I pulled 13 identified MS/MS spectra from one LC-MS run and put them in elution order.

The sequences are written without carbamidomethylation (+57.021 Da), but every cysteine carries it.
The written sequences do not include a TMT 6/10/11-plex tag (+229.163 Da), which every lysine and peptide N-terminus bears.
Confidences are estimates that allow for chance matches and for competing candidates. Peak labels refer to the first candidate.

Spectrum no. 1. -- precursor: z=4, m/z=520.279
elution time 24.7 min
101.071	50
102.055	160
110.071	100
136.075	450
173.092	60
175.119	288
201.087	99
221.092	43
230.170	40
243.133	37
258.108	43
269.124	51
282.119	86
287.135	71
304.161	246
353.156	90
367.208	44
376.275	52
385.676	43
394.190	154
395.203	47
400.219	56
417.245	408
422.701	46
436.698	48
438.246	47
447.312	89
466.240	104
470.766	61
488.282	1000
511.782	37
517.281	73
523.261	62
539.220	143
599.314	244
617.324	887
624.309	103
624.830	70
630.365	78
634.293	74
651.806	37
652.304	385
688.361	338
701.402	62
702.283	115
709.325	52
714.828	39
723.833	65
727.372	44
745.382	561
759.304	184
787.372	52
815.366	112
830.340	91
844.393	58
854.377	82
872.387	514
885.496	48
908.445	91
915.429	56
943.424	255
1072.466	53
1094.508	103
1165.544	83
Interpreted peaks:
376.275,y_1 +K
447.312,y_2 +A
885.496,y_6
511.782,y_7 2+ +H
624.830,y_9 2+ +PE
517.281,b_3 +EGT
630.365,b_4 +L
701.402,b_5 +A
102.055,immonium E
110.071,immonium H
230.170,whole tag
Putative peptide: EGTLAEPEHDSHVAK
Confidence: highly likely
Species: Felis catus | Order taken from the database: E1-T3, P7-E8, D10-V13

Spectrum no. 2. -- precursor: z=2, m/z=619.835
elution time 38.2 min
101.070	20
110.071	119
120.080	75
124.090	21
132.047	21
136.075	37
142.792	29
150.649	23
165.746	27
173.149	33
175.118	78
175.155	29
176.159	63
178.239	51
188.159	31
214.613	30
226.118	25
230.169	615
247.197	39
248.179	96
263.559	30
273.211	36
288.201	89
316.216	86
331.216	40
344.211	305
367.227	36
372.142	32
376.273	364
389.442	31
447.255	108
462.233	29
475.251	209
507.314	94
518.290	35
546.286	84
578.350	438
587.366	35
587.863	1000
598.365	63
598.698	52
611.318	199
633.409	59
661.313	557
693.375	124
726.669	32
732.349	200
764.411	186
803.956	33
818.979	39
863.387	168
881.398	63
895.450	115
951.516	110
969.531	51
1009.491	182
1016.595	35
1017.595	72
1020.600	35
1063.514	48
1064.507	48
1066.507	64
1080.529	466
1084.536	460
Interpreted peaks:
376.273,y_1 +K
507.314,y_2 +M
578.350,y_3 +A
693.375,y_4 +D
764.411,y_5 +A
895.450,y_6 +M
344.211,b_1 +N
475.251,b_2 +M
546.286,b_3 +A
661.313,b_4 +D
732.349,b_5 +A
863.387,b_6 +M
316.216,a_1
447.255,a_2
518.290,a_3
611.318,parent-NH3 2+
230.169,whole tag
Putative peptide: NMADAMK
Confidence: almost certain
Species: Felis catus | Order taken from the database: none

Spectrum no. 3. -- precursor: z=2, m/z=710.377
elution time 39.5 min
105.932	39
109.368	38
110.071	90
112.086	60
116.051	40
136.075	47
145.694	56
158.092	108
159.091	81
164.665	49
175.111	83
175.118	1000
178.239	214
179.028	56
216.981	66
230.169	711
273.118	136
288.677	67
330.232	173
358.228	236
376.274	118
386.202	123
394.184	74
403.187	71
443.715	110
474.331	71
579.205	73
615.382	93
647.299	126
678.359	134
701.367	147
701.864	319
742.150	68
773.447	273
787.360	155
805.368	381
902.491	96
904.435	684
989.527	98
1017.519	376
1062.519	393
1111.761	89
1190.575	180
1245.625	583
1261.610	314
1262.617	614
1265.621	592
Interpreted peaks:
175.118,y_1 +R
615.382,y_5
773.447,y_7 +GT
902.491,y_8 +E
1062.519,y_9 +C
358.228,b_1 +Q
647.299,b_3 +CE
805.368,b_5 +GT
904.435,b_6 +V
1017.519,b_7 +I
1245.625,b_9 +LD
158.092,y_1-NH3
273.118,y_2-NH3
386.202,y_3-NH3
787.360,b_5-H2O
330.232,a_1
989.527,a_7
701.367,parent-H2O 2+
701.864,parent-NH3 2+
112.086,immonium R-NH3
230.169,whole tag
Putative peptide: QCEGTVILDR
Confidence: almost certain
Species: Felis catus | Order taken from the database: G4-T5, L8-D9

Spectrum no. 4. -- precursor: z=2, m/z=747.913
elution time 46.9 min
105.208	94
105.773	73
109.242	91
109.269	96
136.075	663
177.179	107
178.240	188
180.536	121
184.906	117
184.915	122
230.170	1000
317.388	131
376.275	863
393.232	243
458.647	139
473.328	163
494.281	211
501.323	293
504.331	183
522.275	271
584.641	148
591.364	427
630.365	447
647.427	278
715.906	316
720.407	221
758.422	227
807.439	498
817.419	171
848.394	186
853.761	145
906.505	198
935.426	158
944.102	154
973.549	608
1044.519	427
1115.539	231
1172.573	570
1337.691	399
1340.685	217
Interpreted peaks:
376.275,y_1 +K
647.427,y_4 +SLA
973.549,y_7 +PND
393.232,b_1 +Y
522.275,b_2 +E
848.394,b_5 +PND
935.426,b_6 +S
494.281,a_2
136.075,immonium Y
230.170,whole tag
Putative peptide: YEPNDSLAK
Confidence: almost certain
Species: Felis catus | Order taken from the database: P3-D5, L7-A8
Looks chimeric with: TGIEQGNDAGYVSESQK, 3+, precursor 747.72. Ions: b_3 501.323, y_2 504.331, y_3 591.364, b_4 630.365, y_4 720.407, b_5 758.422, y_5 807.439, y_6 906.505, b_8 1044.519, b_10 1172.573

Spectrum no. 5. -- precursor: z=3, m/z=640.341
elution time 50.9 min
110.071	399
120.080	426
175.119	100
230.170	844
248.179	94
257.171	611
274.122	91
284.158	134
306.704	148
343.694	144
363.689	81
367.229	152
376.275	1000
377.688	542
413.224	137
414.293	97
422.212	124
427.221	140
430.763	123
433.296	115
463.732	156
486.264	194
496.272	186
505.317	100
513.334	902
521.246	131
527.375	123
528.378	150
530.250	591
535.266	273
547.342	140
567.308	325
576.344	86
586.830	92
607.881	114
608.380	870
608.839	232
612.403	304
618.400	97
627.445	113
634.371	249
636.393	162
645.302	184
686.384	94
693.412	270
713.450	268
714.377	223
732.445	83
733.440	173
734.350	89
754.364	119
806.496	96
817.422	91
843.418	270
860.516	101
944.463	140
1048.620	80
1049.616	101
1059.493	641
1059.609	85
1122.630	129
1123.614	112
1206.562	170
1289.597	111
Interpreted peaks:
376.275,y_1 +K
513.334,y_2 +H
257.171,y_2 2+
612.403,y_3 +V
306.704,y_3 2+
713.450,y_4 +T
860.516,y_5 +F
430.763,y_5 2+
367.229,b_1 +H
496.272,b_2 +E
567.308,b_3 +A
284.158,b_3 2+
714.377,b_4 +F
843.418,b_5 +E
422.212,b_5 2+
944.463,b_6 +T
1059.493,b_7 +D
530.250,b_7 2+
1206.562,b_8 +F
463.732,b_6-H2O 2+
521.246,b_7-H2O 2+
1289.597,b_9-H2O
645.302,b_9-H2O 2+
686.384,a_4
110.071,immonium H
120.080,immonium F
230.170,whole tag
Putative peptide: HEAFETDFTVHK
Confidence: almost certain
Species: Felis catus | Order taken from the database: none
Looks chimeric with: DHSGQVFSVVSNGK, 3+, precursor 640.35. Ions: y_2 433.296, y_3 547.342, y_4 634.371, y_5 733.440, b_5 754.364

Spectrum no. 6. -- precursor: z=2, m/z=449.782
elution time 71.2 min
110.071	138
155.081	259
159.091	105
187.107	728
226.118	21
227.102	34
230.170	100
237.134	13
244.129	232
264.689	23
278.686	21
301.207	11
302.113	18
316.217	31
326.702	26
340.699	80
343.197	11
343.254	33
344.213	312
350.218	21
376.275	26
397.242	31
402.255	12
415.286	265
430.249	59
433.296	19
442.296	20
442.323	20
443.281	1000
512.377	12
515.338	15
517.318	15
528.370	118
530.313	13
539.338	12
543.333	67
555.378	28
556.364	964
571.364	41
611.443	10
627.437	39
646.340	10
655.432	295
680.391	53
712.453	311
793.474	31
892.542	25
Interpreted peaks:
187.107,y_2 +PA
244.129,y_3 +G
343.197,y_4 +V
344.213,b_1 +N
443.281,b_2 +V
556.364,b_3 +I
655.432,b_4 +V
712.453,b_5 +G
226.118,y_3-H2O
539.338,b_3-NH3
316.217,a_1
415.286,a_2
528.370,a_3
627.437,a_4
155.081,int GP
230.170,whole tag
Putative peptide: NVIVGPA
Confidence: highly likely
Species: Felis catus | Order taken from the database: P6-A7

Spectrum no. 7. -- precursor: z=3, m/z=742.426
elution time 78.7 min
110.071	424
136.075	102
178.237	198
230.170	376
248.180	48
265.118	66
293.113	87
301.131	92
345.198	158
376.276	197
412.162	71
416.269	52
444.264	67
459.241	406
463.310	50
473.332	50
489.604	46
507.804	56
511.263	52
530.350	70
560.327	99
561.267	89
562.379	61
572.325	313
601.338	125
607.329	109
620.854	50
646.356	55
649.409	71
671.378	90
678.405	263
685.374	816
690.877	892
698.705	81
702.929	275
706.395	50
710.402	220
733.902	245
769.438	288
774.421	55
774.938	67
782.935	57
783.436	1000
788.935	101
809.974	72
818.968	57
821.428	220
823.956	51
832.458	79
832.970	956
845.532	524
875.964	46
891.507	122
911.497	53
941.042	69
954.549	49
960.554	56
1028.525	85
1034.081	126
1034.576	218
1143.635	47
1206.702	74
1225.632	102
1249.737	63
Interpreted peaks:
376.276,y_1 +K
562.379,y_3 +SV
649.409,y_4 +S
845.532,y_6 +PV
960.554,y_7 +D
702.929,y_9 2+ +SK
809.974,y_11 2+ +VD
891.507,y_12 2+ +Y
941.042,y_13 2+ +V
345.198,b_1 +D
444.264,b_2 +V
607.329,b_3 +Y
706.395,b_4 +V
821.428,b_5 +D
690.877,b_8 2+ +SKD
788.935,b_10 2+ +PV
832.458,b_11 2+ +S
875.964,b_12 2+ +S
416.269,a_2
678.405,a_4
560.327,int DSK
136.075,immonium Y
230.170,whole tag
Putative peptide: DVYVDSKDPVSSVK
Confidence: almost certain
Species: Felis catus | Order taken from the database: S6-K7, P9-V10

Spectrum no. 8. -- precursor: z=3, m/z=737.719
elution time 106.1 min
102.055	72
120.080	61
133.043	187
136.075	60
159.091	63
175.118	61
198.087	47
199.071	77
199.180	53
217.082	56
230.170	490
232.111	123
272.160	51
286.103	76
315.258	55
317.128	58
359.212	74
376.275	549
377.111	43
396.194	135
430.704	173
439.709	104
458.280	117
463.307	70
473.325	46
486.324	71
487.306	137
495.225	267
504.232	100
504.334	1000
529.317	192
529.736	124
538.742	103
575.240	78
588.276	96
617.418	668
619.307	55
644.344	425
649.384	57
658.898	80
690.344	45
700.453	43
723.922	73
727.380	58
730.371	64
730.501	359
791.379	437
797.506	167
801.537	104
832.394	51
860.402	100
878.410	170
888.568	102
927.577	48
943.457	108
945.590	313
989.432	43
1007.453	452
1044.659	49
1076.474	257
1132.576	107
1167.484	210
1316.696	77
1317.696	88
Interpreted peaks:
376.275,y_1 +K
504.334,y_2 +Q
617.418,y_3 +I
730.501,y_4 +L
801.537,y_5 +A
888.568,y_6 +S
945.590,y_7 +G
1044.659,y_8 +V
359.212,b_1 +E
458.280,b_2 +V
529.317,b_3 +A
644.344,b_4 +D
791.379,b_5 +M[Oxidation]
878.410,b_6 +S
1007.453,b_7 +E
1167.484,b_8 +C
486.324,y_2-H2O
487.306,y_2-NH3
927.577,y_7-H2O
1316.696,y_10-NH3
727.380,b_5-CH4SO
860.402,b_6-H2O
943.457,b_7-CH4SO
199.071,int SE-H2O
217.082,int SE
272.160,int SAL
317.128,int CVG
377.111,int SEC
102.055,immonium E
133.043,immonium C(cam)
230.170,whole tag
1317.696,y_10-NH3 isotope
Putative peptide: EVADM[Oxidation]SECVGSALIQK
Confidence: almost certain
Species: Felis catus | Order taken from the database: none

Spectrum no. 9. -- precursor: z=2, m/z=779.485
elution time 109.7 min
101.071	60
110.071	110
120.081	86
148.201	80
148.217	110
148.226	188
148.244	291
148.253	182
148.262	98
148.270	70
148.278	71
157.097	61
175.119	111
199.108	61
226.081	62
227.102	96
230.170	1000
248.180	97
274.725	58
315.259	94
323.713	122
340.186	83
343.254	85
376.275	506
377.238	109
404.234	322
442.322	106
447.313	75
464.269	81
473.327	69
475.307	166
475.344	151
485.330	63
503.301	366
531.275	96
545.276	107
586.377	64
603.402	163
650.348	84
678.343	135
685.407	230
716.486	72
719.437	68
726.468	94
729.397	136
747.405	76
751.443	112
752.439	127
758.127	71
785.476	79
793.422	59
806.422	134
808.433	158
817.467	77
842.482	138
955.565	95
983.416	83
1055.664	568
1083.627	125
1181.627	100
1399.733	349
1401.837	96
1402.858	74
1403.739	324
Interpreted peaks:
376.275,y_1 +K
475.344,y_2 +V
603.402,y_3 +Q
716.486,y_4 +I
1055.664,y_7 +PEL
404.234,b_2 +SS
503.301,b_3 +V
729.397,b_5 +PE
842.482,b_6 +L
955.565,b_7 +I
1083.627,b_8 +Q
586.377,y_3-NH3
475.307,a_3
340.186,int PEL
101.071,immonium Q
230.170,whole tag
Putative peptide: SSVPELIQVK
Confidence: almost certain
Species: Felis catus | Order taken from the database: S1-S2, P4-E5

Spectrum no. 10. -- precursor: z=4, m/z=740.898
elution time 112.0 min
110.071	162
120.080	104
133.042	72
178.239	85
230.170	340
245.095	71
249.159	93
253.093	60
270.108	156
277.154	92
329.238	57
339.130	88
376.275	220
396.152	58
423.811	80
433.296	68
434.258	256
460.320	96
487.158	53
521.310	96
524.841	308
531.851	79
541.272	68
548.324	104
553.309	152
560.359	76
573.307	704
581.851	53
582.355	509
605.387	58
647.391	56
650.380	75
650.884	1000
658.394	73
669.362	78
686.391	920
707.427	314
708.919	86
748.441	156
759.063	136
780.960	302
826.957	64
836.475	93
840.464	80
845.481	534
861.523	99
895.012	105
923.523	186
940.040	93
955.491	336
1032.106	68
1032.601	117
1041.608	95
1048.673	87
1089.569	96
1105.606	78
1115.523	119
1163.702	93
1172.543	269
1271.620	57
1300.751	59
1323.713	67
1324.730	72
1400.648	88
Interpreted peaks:
376.275,y_1 +K
460.320,y_4 2+ +SVK
1048.673,y_5 +E
524.841,y_5 2+
1163.702,y_6 +D
582.355,y_6 2+
1300.751,y_7 +H
650.884,y_7 2+
434.258,y_7 3+
707.427,y_8 2+ +I
780.960,y_9 2+ +F
845.481,y_10 2+ +E
895.012,y_11 2+ +V
923.523,y_12 2+ +G
669.362,y_13 3+ +C
1089.569,y_15 2+ +GD
759.063,y_16 3+ +P
329.238,b_1 +V
573.307,b_3 +ED
686.391,b_4 +L
840.464,b_6 +PG
955.491,b_7 +D
1115.523,b_8 +C
1172.543,b_9 +G
1271.620,b_10 +V
1400.648,b_11 +E
836.475,y_10-H2O 2+
658.394,a_4
253.093,int HD
270.108,int PGD
487.158,int PGDCG
110.071,immonium H
120.080,immonium F
133.042,immonium C(cam)
230.170,whole tag
Putative peptide: VEDLPGDCGVEFIHDESVKK
Confidence: almost certain
Species: Felis catus | Order taken from the database: E2-D3, S17-K19

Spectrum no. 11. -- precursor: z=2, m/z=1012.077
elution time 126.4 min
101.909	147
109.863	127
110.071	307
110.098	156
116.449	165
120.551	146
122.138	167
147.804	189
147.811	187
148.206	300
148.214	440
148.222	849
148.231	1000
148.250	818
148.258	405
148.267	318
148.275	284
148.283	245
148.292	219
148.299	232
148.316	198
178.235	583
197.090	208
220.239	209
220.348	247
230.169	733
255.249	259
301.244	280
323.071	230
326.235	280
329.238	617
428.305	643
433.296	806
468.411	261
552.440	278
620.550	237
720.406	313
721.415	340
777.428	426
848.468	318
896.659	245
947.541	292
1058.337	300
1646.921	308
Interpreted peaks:
433.296,y_2 +GK
777.428,y_6
329.238,b_1 +V
428.305,b_2 +V
720.406,b_4 +YE
848.468,b_6 +AG
947.541,b_7 +V
301.244,a_1
230.169,whole tag
Putative peptide: VVYEAGVLSVTAGDGK
Confidence: highly likely
Species: Felis catus | Order taken from the database: Y3-E4, A5-G6, L8-V10, T11-D14, G15-K16

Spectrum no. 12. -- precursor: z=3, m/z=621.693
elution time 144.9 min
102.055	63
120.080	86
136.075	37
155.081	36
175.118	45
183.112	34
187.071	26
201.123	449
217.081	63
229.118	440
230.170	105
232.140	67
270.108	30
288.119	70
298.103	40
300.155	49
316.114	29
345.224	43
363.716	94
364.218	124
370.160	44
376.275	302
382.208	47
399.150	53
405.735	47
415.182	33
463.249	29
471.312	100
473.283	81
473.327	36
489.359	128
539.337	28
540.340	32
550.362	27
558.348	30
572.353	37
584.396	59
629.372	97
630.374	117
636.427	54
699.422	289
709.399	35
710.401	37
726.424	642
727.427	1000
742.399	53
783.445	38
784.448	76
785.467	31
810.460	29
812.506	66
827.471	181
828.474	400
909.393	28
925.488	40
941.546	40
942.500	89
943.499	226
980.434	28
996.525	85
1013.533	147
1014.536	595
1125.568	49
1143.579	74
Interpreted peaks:
376.275,y_1 +K
489.359,y_2 +I
636.427,y_3 +F
471.312,b_3 +GLA
584.396,b_4 +L
699.422,b_5 +D
812.506,b_6 +L
941.546,b_7 +E
102.055,immonium E
120.080,immonium F
230.170,whole tag
Putative peptide: GLALDLEDGNFIK
Confidence: highly likely
Species: Felis catus | Order taken from the database: G1-A3, D8-N10

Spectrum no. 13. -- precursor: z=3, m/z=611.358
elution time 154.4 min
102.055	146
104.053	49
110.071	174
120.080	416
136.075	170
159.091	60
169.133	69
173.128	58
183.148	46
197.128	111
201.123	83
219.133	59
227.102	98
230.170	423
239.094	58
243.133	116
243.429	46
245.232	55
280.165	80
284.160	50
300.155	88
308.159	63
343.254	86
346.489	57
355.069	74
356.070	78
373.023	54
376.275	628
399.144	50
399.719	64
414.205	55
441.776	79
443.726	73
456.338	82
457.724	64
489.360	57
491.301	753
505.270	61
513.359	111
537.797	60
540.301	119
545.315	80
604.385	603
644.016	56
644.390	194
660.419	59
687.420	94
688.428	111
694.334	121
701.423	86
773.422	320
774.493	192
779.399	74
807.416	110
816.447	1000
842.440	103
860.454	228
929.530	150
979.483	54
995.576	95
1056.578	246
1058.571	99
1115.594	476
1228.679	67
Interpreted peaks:
376.275,y_1 +K
491.301,y_2 +D
604.385,y_3 +I
774.493,y_5 +GL
343.254,b_1 +L
456.338,b_2 +L
513.359,b_3 +G
701.423,b_5 +MG
816.447,b_6 +D
929.530,b_7 +I
1058.571,b_8 +E
1115.594,b_9 +G
1228.679,b_10 +L
243.133,int IE
300.155,int IEG
102.055,immonium E
104.053,immonium M
230.170,whole tag
Putative peptide: LLGMGDIEGLIDK
Confidence: almost certain
Species: Felis catus | Order taken from the database: M4-G5

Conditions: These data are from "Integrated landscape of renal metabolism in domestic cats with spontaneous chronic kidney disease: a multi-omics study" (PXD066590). Organism(s): Felis catus. Recorded for this sample: material: kidney cortex. The protease used was trypsin. Instrument: Orbitrap Fusion Lumos.